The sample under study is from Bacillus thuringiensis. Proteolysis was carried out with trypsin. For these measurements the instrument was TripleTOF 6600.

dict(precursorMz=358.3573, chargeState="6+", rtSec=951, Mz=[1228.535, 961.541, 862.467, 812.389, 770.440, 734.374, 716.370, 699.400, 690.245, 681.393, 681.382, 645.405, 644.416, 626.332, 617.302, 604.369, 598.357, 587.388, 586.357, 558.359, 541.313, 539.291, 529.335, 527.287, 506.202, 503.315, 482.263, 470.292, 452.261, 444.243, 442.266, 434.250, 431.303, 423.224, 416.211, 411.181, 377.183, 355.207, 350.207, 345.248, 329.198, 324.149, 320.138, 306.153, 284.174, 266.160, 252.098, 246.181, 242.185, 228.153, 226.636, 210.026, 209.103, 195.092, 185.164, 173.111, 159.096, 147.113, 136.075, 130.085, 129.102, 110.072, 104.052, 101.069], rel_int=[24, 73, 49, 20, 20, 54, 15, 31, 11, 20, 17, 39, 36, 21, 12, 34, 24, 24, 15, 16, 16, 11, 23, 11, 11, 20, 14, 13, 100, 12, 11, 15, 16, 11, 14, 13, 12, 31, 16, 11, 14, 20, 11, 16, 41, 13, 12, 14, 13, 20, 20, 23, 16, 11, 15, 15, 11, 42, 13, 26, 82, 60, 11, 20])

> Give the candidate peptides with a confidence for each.
- LKEVQTALNQAHGESSPAHK - 0.99

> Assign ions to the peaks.
imm. Q: 101.069
imm. H: 110.072
y1-H2O: 129.102
y1-NH3: 130.085
y1: 147.113
y4++: 226.636
b2: 242.185
y2-H2O: 266.160
y2: 284.174
int PAH: 306.153
b6++: 350.207
y3: 355.207
y4-H2O: 434.250
b8++: 442.266
y4: 452.261
b4: 470.292
y5: 539.291
b5: 598.357
y6: 626.332
b6-H2O: 681.393
b6: 699.400
b7: 770.440
y8: 812.389

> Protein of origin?
Pesticidal crystal protein Cry6Aa (cry6Aa, Q45757), residues 204 to 223 (other genes whose proteins hold it: 1).

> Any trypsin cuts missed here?
1 left uncut: after K2.